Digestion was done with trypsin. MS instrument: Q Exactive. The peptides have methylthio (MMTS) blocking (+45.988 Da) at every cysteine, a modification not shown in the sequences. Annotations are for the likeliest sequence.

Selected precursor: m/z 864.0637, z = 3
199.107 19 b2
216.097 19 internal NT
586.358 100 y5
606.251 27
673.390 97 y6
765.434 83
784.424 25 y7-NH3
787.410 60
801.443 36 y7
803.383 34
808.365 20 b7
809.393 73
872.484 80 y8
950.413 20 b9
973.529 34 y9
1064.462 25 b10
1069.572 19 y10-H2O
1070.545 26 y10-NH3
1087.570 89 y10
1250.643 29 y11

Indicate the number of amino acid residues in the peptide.
Number of residues: 23.

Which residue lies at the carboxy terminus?
Lysine (K)

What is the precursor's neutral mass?
It comes to 2589.169 Da, via (m/z − 1.00728) × 3.

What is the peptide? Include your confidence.
TPTPTYM[+15.9949]AANM[+15.9949]EYNTAQSPQTLK
Confidence: very strong, 99%
Also possible: none

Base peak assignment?
The peak at m/z 586.358 is assigned to y5, which represents the last 5 residues (PQTLK), charge 1+.

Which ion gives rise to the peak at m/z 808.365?
m/z 808.365 is identified as b7, representing the first 7 residues (TPTPTYM), charge 1+.

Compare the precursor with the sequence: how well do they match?
The calculated m/z is 864.0648, so the error is -1.3 ppm.